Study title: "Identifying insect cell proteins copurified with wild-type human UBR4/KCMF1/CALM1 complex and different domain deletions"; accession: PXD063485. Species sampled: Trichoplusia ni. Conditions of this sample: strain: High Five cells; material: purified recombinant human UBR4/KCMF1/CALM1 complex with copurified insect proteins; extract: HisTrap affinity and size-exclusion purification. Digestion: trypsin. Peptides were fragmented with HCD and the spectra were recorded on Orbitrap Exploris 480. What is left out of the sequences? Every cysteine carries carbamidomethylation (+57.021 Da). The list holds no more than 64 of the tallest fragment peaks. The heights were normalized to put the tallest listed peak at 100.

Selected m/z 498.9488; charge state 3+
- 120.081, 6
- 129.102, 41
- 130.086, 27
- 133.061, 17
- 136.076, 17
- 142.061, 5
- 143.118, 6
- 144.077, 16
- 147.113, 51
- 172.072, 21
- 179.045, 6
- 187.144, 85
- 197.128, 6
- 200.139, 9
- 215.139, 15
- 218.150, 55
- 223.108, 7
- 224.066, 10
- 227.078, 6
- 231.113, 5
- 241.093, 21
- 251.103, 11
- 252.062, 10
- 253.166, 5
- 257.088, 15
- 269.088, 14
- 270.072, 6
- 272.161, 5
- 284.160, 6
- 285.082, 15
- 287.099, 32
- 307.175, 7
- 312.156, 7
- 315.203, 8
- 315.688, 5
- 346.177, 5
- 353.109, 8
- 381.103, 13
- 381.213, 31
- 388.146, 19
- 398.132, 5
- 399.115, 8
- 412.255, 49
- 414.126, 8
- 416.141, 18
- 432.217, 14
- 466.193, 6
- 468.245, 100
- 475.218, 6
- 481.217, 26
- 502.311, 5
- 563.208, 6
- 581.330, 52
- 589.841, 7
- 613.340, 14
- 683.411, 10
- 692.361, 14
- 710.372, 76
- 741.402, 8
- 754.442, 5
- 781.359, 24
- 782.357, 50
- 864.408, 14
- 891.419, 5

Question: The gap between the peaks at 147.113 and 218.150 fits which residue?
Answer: A residue mass of 71.037, that of alanine (A), matches the observed gap of 71.037.

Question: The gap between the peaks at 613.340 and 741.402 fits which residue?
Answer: With a residue mass of 128.059, glutamine (Q) matches the gap of 128.062.

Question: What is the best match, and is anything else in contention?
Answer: LRQSQQATGLPPAK
Match confidence: 99%

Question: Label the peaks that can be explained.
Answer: y2 = 218.15, y1 = 147.11, y4 = 412.26, y1-H2O = 129.10, y1-NH3 = 130.09, b5 = 613.34, y7 = 683.41, y2-H2O = 200.14, y3 = 315.20, b6 = 741.40, b5++ = 307.18, y8 = 754.44, int TGL = 272.16, b2-NH3 = 253.17

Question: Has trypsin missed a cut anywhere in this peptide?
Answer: Missed after R2; count 1.

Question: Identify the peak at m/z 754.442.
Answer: The ion y8 gives the peak at m/z 754.442; it corresponds to the last 8 residues (ATGLPPAK), charge 1+.